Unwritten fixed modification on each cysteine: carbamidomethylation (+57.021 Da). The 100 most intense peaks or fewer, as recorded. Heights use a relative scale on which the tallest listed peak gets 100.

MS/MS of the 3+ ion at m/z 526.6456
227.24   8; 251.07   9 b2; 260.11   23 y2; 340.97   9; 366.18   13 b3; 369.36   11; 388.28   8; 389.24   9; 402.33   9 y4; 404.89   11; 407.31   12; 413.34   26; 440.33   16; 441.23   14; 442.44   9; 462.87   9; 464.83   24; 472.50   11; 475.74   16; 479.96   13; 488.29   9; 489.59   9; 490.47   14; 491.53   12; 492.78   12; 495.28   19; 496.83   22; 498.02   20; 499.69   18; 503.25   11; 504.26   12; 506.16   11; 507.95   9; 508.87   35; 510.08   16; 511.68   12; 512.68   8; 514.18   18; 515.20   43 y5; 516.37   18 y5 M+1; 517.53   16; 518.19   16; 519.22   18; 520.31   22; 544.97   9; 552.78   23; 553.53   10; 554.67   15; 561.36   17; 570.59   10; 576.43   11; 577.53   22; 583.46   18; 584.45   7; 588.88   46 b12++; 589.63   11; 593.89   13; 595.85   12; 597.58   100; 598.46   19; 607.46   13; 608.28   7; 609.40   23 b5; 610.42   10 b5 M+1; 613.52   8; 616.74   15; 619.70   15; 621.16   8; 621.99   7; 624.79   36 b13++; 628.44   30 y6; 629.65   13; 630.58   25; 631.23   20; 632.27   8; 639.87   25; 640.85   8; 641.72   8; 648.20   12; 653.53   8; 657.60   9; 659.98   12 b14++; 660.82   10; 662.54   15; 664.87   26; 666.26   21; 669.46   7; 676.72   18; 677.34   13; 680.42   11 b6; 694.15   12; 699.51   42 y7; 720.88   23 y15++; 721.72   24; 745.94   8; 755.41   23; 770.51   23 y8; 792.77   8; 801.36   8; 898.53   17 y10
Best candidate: HLDDKAGAAALLAALK - 0.99
Chemical formula: C70H120N20O21; Precursor error: +13.5 ppm

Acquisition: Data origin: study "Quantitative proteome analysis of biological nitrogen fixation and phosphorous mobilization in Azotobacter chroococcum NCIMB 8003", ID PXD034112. Sample conditions: organism: Azotobacter chroococcum; strain: NCIMB 8003; material: cells. The proteins underwent trypsin digestion. Instrument = Orbitrap Fusion; fragmentation = CID. Low-resolution MS/MS; allow 0.5 m/z on fragment masses.